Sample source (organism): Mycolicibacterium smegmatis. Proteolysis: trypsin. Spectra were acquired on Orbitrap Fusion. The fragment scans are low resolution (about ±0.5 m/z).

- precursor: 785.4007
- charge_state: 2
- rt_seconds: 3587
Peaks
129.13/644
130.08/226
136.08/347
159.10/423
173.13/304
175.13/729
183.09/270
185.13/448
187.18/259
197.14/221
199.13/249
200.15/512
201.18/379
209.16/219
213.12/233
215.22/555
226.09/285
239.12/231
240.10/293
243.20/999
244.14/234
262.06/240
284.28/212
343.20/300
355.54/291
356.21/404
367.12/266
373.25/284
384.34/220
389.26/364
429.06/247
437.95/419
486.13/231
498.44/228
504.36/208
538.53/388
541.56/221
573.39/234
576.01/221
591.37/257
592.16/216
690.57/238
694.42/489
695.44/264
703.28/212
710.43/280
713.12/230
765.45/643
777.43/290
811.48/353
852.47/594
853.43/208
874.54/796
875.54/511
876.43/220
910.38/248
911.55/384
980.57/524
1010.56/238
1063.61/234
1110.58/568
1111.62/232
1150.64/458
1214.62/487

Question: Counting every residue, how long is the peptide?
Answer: Its length is 14 residues.

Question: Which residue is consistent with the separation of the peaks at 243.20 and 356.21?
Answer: The distance between the peaks is 113.01, which fits the residue mass of leucine or isoleucine (L/I), 113.08.

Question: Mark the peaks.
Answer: 243.20: b2, 175.13: y1, 765.45: y7, 852.47: y8, 215.22: a2, 980.57: y9, 694.42: y6, 1214.62: y11, 356.21: b3, 136.08: immonium Y, 226.09: b2-NH3, 695.44: y6 13C, 262.06: y2, 853.43: y8 13C

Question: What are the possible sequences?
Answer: LEISM[+15.9949]QSAGVYLSR, very strong